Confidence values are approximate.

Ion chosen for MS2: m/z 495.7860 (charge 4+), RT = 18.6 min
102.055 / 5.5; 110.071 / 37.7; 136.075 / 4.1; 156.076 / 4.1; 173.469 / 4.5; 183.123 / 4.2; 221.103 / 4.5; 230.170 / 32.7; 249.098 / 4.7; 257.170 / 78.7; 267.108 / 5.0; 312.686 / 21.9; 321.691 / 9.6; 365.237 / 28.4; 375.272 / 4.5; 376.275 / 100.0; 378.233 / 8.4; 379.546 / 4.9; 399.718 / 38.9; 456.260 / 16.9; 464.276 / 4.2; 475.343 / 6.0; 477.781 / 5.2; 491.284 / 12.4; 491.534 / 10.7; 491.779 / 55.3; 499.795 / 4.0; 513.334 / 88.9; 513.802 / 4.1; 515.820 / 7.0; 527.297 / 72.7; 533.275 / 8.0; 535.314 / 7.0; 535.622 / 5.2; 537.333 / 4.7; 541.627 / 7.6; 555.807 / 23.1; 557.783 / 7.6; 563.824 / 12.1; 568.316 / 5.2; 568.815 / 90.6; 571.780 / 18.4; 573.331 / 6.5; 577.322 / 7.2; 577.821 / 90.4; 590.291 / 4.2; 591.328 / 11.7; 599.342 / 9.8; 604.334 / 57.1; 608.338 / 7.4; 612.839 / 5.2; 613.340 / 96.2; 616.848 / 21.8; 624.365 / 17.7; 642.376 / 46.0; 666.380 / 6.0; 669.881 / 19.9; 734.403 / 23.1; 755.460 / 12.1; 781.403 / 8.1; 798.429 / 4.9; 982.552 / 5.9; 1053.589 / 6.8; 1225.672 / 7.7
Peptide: [TMT6plex]-RPAEDLAATALEHK[TMT6plex]
Reliability: secure, 99%
Modifications: a TMT 6/10/11-plex tag on the N-terminus and a TMT 6/10/11-plex tag on K14; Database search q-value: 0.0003
Annotation: [(376.275, "y1"), (513.334, "y2"), (257.170, "y2++"), (642.376, "y3"), (321.691, "y3++"), (755.460, "y4"), (378.233, "y4++"), (464.276, "y6++"), (499.795, "y7++"), (535.314, "y8++"), (798.429, "b5"), (399.718, "b5++"), (456.260, "b6++"), (982.552, "b7"), (491.779, "b7++"), (1053.589, "b8"), (527.297, "b8++"), (577.821, "b9++"), (1225.672, "b10"), (613.340, "b10++"), (669.881, "b11++"), (734.403, "b12++"), (535.622, "b13+++"), (624.365, "y3-H2O"), (312.686, "y3-H2O++"), (537.333, "b3-NH3"), (666.380, "b4-NH3"), (781.403, "b5-NH3"), (568.815, "b9-H2O++"), (604.334, "b10-H2O++"), (491.284, "parent-H2O++++"), (491.534, "parent-NH3++++"), (249.098, "EH-H2O internal"), (267.108, "EH internal"), (102.055, "Imm-E"), (110.071, "Imm-H"), (230.170, "intact tag")]

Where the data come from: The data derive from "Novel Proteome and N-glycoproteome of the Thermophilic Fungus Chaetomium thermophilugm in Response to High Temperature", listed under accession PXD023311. Organism(s): Thermochaetoides thermophila. The sample: strain: CGMCC 3.17990; material: mycelium; medium: CCM medium; time: 3 days growth; temperature: 30, 50 and 55 °C mixed in one TMT set; fraction: 17. Proteolysis: trypsin. MS2 spectra: HCD, acquired on Q Exactive Plus.